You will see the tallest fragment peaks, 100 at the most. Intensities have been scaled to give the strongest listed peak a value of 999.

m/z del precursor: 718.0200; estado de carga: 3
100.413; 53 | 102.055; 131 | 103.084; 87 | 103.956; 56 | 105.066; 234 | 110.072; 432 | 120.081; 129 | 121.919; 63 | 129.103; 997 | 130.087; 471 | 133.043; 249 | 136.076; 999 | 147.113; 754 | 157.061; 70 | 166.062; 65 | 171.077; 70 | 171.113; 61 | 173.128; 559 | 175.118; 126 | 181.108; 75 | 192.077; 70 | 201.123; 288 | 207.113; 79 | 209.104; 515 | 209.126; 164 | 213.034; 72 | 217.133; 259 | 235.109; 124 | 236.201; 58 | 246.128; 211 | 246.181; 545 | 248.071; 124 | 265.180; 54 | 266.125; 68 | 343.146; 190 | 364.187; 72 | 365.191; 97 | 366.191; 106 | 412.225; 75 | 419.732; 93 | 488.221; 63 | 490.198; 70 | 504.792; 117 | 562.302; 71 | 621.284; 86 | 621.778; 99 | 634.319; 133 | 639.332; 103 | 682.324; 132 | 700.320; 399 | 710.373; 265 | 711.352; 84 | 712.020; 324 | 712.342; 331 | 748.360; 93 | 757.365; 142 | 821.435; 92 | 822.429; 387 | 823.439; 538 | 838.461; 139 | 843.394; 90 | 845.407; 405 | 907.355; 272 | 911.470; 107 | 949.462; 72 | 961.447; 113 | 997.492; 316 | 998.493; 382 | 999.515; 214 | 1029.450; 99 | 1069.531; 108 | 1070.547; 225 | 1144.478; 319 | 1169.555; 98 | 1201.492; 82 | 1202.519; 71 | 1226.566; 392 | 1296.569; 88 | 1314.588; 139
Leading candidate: ESGNGRELGEDGLKAYTEVK (probable)
Formula: C90H146N26O35
Theoretical neutral mass: 2151.0444 Da
Precursor error: -2.9 ppm
Intensity explained: 40%
Backbone bonds with an ion: 9 of 19
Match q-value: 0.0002
Organism: Homo sapiens
Precursor neutral mass: 2151.038 Da
Stretches of unproven order: E1-L8, G9-E10, Y16-E18
Fragment ions: 147.11: y1 | 246.18: y2 | 639.33: y5 | 710.37: y6 | 838.46: y7 | 419.73: y7++ | 504.79: y9++ | 562.30: y10++ | 843.39: b8 | 1029.45: b10 | 1144.48: b11 | 1201.49: b12 | 1314.59: b13 | 757.37: b15++ | 129.10: y1-H2O | 130.09: y1-NH3 | 821.44: y7-NH3 | 1296.57: b13-H2O | 748.36: b15-H2O++ | 102.06: a1 | 712.02: precursor-H2O+++ | 712.34: precursor-NH3+++ | 136.08: imm Y

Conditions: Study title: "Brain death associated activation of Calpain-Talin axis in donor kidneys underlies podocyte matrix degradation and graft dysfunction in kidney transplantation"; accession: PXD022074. Taxon: Homo sapiens. Biopsies homogenised in RIPA with inhibitors; pools of five per outcome separated by SDS-PAGE, lanes cut into horizontal slices, in-gel reduction, alkylation and trypsin digestion; nano-UHPLC-MS/MS on Q Exactive HF, label-free. Sample conditions: run type: fraction series; material: kidney cortex biopsy, pooled; fraction: gel slice 13. Enzyme used for proteolysis: trypsin. Acquired on Q Exactive HF.